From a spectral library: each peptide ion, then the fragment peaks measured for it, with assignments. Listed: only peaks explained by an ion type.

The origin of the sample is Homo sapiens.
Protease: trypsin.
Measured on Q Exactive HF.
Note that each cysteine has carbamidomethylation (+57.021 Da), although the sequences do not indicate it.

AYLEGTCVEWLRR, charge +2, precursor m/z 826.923
136.077(72) imm(Y),158.094(6) y1-17,175.120(73) y1,207.114(100) a2,215.141(11) int. LE-28,235.109(28) b2,243.136(10) int. LE,300.157(6) int. LEG,348.194(12) b3,427.280(7) y3-17,
588.805(34) y9^2,613.360(10) y4-17,630.387(11) y4,653.328(8) y10^2,709.869(12) y11^2,742.407(12) y5-17,791.398(7) y12^2,817.915(8) precursor-18^2,818.412(9) precursor-17^2,841.472(8) y6-17,
1001.504(8) y7-17,1159.572(17) y9-17,1176.599(6) y9,1288.623(8) y10-17
Probability correct: 0.99

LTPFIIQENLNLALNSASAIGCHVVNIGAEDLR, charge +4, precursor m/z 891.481
245.130(27) int. PF,288.205(100) y2,358.215(37) int. PFI,459.262(11) b4,471.300(19) int. PFII,572.347(20) b5,599.361(9) int. PFIIQ,611.833(9) y11^2,660.334(52) y6,685.432(14) b6,
720.359(10) y13^2,728.404(9) int. PFIIQE,773.420(18) y7,776.902(17) y14^2,812.421(15) y15^2,855.941(31) y16^2,887.461(44) y8,934.976(22) y18^2,983.479(11) y19-17^2,986.533(63) y9,
991.995(28) y19^2,1048.535(29) y20^2,1075.548(10) y21-17^2,1084.055(20) y21^2,1085.603(38) y10,1222.660(24) y11,1283.702(12) b11,1382.693(10) y12,1439.713(63) y13,1552.793(14) y14
Probability correct: 0.99